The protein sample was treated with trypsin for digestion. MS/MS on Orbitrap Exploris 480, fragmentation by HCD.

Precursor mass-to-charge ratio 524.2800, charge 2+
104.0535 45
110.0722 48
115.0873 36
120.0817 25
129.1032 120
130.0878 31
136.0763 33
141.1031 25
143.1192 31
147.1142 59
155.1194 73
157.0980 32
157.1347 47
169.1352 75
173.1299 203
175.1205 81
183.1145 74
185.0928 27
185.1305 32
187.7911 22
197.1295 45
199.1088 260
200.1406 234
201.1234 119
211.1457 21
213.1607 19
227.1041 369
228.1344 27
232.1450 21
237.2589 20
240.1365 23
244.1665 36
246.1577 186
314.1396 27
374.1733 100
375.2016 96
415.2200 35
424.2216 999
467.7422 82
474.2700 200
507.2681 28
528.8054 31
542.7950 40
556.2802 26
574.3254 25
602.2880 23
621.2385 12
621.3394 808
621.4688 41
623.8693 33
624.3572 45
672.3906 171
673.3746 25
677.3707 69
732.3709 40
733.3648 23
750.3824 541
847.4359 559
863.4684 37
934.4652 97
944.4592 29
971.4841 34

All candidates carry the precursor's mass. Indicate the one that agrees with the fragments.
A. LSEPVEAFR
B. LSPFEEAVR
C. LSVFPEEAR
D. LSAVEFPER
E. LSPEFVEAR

Best fit: E

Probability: 0.99
Peak annotations: 120.0817 [F immonium] | 157.0980 [int SP-CO] | 173.1299 [a_2] | 175.1205 [y_1] | 183.1145 [b_2-H2O] | 185.0928 [int SP] | 199.1088 [int PE-CO] | 201.1234 [b_2] | 227.1041 [int PE] | 246.1577 [y_2] | 374.1733 [int PEF] | 375.2016 [y_3] | 415.2200 [y_7-H2O²⁺] | 424.2216 [y_7²⁺] | 467.7422 [y_8²⁺] | 474.2700 [y_4] | 556.2802 [b_5-H2O] | 602.2880 [int PEFVE] | 621.3394 [y_5] | 732.3709 [y_6-H2O] | 750.3824 [y_6] | 847.4359 [y_7] | 934.4652 [y_8]